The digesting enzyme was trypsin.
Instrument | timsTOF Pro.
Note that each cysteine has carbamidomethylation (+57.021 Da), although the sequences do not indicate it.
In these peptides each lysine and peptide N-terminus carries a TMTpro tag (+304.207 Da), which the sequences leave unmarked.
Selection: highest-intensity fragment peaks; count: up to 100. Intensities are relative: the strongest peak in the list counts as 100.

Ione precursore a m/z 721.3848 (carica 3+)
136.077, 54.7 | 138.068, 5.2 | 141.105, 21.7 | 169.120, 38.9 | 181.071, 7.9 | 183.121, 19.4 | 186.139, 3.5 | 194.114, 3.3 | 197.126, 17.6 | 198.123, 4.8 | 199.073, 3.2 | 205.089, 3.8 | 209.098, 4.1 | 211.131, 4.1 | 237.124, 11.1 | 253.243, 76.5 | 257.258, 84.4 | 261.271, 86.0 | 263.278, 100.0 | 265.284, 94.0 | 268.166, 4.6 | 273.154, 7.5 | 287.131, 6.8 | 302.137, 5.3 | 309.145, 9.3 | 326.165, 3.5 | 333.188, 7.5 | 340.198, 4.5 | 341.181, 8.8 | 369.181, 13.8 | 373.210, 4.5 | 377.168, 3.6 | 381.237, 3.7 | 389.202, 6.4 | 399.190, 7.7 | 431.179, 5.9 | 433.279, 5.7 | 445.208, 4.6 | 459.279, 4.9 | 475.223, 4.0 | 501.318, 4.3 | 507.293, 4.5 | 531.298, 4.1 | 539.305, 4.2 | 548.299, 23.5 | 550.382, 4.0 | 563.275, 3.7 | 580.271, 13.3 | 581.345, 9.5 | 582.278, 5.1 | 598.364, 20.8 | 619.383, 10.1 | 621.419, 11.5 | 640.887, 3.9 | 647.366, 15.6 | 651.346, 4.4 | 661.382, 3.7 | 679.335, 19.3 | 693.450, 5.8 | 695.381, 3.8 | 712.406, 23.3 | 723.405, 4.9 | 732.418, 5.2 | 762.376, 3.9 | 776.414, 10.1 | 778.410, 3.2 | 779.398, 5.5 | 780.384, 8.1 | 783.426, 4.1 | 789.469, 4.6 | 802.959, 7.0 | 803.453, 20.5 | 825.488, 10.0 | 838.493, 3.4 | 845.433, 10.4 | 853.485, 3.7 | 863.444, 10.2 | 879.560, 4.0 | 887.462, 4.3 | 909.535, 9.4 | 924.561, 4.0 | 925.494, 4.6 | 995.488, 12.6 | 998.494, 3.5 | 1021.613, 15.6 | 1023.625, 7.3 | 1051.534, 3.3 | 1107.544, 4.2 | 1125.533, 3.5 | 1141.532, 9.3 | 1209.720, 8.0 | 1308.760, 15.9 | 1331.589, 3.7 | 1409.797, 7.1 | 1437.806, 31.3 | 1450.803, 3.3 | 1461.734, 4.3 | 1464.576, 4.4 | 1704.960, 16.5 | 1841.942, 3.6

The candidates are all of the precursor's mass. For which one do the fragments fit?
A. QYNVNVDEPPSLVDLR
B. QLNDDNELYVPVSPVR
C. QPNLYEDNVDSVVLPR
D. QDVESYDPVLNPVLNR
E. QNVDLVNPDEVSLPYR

Pick D, QDVESYDPVLNPVLNR. Matches (b and y ions) = 1 for A, 1 for B, 1 for C, 12 for D and 1 for E.

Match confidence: 99%
Assigned peaks: imm. Y = 136.077; b1 = 433.279; y4 = 501.318; b2 = 548.299; y5-NH3 = 581.345; y5 = 598.364; a3 = 619.383; b3 = 647.366; y6-NH3 = 695.381; y6 = 712.406; b4 = 776.414; y7 = 825.488; b5-H2O = 845.433; b5 = 863.444; y8 = 924.561; y9 = 1021.613; b7 = 1141.532